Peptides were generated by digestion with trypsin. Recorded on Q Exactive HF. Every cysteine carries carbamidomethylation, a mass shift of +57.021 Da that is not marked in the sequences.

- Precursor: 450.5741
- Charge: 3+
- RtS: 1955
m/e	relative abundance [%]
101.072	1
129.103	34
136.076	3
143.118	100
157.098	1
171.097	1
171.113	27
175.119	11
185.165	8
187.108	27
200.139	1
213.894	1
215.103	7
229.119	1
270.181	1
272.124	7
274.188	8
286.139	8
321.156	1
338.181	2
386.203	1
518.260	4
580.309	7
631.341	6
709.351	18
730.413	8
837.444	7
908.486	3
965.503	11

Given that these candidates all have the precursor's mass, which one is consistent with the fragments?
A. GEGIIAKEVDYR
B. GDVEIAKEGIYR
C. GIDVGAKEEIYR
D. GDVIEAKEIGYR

Option C. How many b and y ions match? 2 for A, 3 for B, 9 for C and 4 for D.

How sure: 99%
Ion assignments: 175.119 -> y1; 338.181 -> y2; 580.309 -> y4; 709.351 -> y5; 837.444 -> y6; 908.486 -> y7; 965.503 -> y8; 171.113 -> b2; 286.139 -> b3; 321.156 -> y2-NH3; 143.118 -> a2; 129.103 -> int(VG-CO); 157.098 -> int(VG); 187.108 -> int(DV-CO); 200.139 -> int(AK); 215.103 -> int(DV); 229.119 -> int(ID); 272.124 -> int(DVG); 386.203 -> int(GAKE); 136.076 -> imm Y